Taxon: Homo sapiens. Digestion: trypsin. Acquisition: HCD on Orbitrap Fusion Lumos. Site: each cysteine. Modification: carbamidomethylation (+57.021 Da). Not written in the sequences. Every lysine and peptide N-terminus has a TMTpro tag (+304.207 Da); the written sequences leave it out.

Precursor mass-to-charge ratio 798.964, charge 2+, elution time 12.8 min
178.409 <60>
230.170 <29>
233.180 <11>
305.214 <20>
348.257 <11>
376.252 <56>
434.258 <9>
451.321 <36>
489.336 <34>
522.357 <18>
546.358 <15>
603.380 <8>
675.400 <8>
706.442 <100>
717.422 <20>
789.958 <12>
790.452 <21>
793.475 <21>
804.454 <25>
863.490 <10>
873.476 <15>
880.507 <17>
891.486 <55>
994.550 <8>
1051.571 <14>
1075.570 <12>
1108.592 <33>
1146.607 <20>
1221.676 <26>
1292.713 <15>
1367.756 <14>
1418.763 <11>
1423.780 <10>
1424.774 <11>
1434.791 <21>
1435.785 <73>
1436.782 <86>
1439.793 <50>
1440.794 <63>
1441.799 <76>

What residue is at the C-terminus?
Lysine (K).

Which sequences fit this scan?
ALGGNSSPSAK - very strong, 99%

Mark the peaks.
intact tag 305.214; a1 348.257; b1 376.252; y1 451.321; b2 489.336; y2 522.357; b3 546.358; b4 603.380; y4 706.442; b5 717.422; p-H2O 2+ 789.958; p-NH3 2+ 790.452; y5 793.475; b6 804.454; a7 863.490; b7-H2O 873.476; y6 880.507; b7 891.486; y7 994.550; y8 1051.571; b9 1075.570; y9 1108.592; b10 1146.607; y10 1221.676

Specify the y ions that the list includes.
y1, y2, y4, y5, y6, y7, y8, y9 and y10.

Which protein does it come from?
Large ribosomal subunit protein P2 (RPLP2, P05387), residues 11 to 21.

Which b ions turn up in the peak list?
b1, b2, b3, b4, b5, b6, b7, b9 and b10.